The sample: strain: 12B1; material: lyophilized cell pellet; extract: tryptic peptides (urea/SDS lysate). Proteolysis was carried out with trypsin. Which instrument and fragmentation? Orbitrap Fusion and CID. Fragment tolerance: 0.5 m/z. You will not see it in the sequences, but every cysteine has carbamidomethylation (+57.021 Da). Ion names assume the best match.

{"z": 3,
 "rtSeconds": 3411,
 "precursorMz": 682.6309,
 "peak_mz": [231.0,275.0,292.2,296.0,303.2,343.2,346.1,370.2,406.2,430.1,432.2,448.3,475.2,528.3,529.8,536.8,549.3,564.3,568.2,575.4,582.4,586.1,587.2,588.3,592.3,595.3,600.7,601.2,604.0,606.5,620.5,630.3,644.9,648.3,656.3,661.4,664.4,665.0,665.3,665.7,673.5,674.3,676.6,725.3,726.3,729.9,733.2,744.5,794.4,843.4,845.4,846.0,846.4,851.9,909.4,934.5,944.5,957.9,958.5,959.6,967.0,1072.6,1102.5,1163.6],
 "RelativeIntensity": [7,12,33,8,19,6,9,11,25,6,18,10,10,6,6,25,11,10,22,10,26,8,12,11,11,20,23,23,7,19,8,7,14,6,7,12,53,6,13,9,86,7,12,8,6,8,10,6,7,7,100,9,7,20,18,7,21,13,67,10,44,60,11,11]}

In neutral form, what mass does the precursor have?
2044.871 Da, obtained as 3 × (m/z − 1.00728).

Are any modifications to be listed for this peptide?
Yes. Modification(s): acetylation on the N-terminus.

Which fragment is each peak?
303.2 y3 +GAR, 432.2 y4 +E, 595.3 y5 +Y, 845.4 y7 +YS, 944.5 y8 +V, 1072.6 y9 +K, 536.8 y9^2, 665.7 y11^2 +EK, 729.9 y12^2 +E, 794.4 y13^2 +E, 851.9 y14^2 +D, 909.4 y15^2 +D, 967.0 y16^2 +D, 1102.5 b9, 656.3 y11-H2O^2, 957.9 y16-H2O^2, 676.6 precursor-H2O^3

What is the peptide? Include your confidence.
1. (ac)-ADDDEEEKKVYSYEGAR | almost certain, 99%